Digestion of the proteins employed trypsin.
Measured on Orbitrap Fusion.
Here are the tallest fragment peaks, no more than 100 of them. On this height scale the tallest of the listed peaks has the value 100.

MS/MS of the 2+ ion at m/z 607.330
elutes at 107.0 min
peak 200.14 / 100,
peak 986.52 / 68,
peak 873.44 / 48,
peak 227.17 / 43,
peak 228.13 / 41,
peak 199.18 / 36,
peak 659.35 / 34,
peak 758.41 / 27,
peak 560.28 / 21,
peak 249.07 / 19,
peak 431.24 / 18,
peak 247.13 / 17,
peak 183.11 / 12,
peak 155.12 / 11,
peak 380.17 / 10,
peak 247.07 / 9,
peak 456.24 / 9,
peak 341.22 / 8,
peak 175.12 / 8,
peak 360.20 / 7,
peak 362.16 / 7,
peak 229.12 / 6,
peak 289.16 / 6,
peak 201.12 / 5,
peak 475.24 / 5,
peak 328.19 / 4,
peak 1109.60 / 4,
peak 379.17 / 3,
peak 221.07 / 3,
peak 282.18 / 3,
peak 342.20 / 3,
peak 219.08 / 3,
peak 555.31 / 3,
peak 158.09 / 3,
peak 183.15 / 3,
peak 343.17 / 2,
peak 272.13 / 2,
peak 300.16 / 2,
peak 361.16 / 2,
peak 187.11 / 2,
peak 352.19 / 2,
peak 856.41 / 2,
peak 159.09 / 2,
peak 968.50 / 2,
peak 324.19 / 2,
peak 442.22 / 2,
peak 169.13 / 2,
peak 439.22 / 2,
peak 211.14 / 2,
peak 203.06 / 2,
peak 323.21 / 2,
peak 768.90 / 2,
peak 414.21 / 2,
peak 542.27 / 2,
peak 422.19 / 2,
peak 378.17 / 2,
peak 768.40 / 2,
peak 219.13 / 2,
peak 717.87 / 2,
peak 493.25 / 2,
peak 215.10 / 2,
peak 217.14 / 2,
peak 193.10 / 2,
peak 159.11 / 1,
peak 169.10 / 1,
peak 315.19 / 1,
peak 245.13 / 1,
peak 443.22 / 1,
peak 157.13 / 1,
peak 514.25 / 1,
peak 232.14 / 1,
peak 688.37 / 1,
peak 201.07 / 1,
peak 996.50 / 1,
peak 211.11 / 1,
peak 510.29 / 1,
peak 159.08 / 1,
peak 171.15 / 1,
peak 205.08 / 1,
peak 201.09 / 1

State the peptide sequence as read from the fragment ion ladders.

Precursor record: m/z 607.330 | charge 2+ | neutral mass 1212.645 Da.

From the C-terminus, the y series, with water plus one proton (19.018) as its origin:
y1 175.12: +156.10 = R
y2 232.14: +57.02 = G
y3 289.16: +57.02 = G
y4 360.20: +71.04 = A
y5 431.24: +71.04 = A
y6 560.28: +129.04 = E
y7 659.35: +99.07 = V
y8 758.41: +99.06 = V
y9 873.44: +115.03 = D
y10 986.52: +113.08 = L/I
MH+ - last y ion: 227.13 = a gap, perhaps A + R, or L/I + N, or Q + V

Take a proton (1.007) as the start and read the b series from the N-terminus:
b2 228.13: +227.12 = a gap, perhaps A + R, or L/I + N, or Q + V
b3 341.22: +113.09 = L/I
b4 456.24: +115.02 = D
b5 555.31: +99.07 = V

Partial sequence: (227.12 Da)LDVVEAAGGR. L stands for leucine or isoleucine, which have the same mass.

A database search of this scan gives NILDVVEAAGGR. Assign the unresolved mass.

The gap of 227.12 is NI, calculated 227.127.
Its calculated mass is 1212.646 Da, and the precursor gives 1212.645.

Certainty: high
Ion assignments: y1-NH3 158.09, y1 175.12, internal DV-CO 187.11, internal IL-CO 199.18, a2 200.14, internal EA 201.09, internal LD-CO 201.12, b2-NH3 211.11, internal DV 215.10, internal IL 227.17, b2 228.13, internal LD 229.12, y2 232.14, y3-NH3 272.13, y3 289.16, internal VEA 300.16, b3-H2O 323.21, b3-NH3 324.19, internal LDV 328.19, b3 341.22, internal ILD 342.20, y4-NH3 343.17, y4 360.20, y5-NH3 414.21, y5 431.24, b4-NH3 439.22, b4 456.24, y6-H2O 542.27, b5 555.31, y6 560.28, y7 659.35, y8 758.41, y9 873.44, y10 986.52